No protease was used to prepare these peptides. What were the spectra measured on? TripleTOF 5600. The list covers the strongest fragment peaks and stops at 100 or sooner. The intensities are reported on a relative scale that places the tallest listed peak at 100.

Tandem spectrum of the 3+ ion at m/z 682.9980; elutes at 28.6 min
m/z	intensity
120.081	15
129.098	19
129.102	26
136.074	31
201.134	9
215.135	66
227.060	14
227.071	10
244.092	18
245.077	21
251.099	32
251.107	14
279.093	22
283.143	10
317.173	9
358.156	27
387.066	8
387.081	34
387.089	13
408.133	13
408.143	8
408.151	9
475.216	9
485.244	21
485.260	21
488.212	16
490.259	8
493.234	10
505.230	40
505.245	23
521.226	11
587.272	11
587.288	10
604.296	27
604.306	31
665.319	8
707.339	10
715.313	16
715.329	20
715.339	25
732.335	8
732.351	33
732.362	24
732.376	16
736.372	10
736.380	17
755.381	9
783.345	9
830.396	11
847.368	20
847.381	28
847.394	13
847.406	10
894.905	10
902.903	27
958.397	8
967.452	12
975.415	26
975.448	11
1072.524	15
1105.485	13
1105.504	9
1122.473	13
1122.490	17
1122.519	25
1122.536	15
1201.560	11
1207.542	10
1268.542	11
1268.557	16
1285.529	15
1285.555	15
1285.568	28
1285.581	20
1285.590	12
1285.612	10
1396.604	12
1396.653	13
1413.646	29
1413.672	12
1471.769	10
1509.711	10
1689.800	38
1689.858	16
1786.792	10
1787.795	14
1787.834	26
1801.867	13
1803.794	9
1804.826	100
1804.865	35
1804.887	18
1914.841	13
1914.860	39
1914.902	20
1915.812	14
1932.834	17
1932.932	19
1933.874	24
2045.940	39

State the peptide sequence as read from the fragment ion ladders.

With a charge of 3+, the precursor at m/z 682.9980 amounts to 2045.972 Da as a neutral molecule.

y ions read from the C-terminal end; the starting point is water plus a proton (19.018):
y ion 505.230: +486.212 = a gap, not read here
y ion 604.306: +99.076 = V
y ion 732.362: +128.056 = Q
y ion 847.394: +115.032 = D
y ion 975.448: +128.054 = Q
y ion 1122.519: +147.071 = F
y ion 1285.581: +163.062 = Y
y ion 1413.672: +128.091 = K
y ion 1689.800: +276.128 = tentatively E + F, or L/I + Y, order unknown
y ion 1933.874: +244.074 = tentatively D + E, or M(+15.99) + P, order unknown
Last y -> MH+ (whole peptide): 113.11 = L/I

b series, reading in from the N-terminus, initial value a proton (1.007):
b ion 358.156: +357.149 = a gap, not read here
b ion 521.226: +163.070 = Y
b ion 1072.524: +551.298 = a gap, not read here
b ion 1914.902: +842.378 = a gap, not read here
The whole peptide (MH+ - H2O) lies 114.07 above the last b ion, matching N

Given the precursor mass, the b ion at 521.226 and the y ion at 1413.672 break bonds that are 113.09 apart: L/I
Given the precursor mass, the b ion at 1914.902 and the y ion at 505.230 break bonds that are 372.15 apart: possibly W + W

These steps get as far as L<gap 244.074>YLKYFQDQV<gap 372.15>N, leaving the gaps open. Read L as L or I.

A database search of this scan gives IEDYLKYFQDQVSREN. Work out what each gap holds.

Gap 244.074 -> ED (244.070)
Gap 372.15 -> SRE (372.176)
Total: 2045.969 Da calculated, 2045.972 Da from the precursor.

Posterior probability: 99%
Explained peaks:
- 120.081: imm(F)
- 136.074: imm(Y)
- 215.135: a2
- 244.092: y2-H2O
- 245.077: y2-NH3
- 358.156: b3
- 488.212: y4-NH3
- 505.230: y4
- 521.226: b4
- 587.272: y5-NH3
- 604.306: y5
- 707.339: y11^2
- 715.339: y6-NH3
- 732.362: y6
- 755.381: y12-NH3^2
- 847.394: y7
- 967.452: y15^2
- 975.448: y8
- 1072.524: b8
- 1105.485: y9-NH3
- 1122.519: y9
- 1268.557: y10-NH3
- 1285.581: y10
- 1396.653: y11-NH3
- 1413.672: y11
- 1509.711: y12-NH3
- 1689.800: y13
- 1787.834: y14-NH3
- 1804.865: y14
- 1914.902: b15
- 1933.874: y15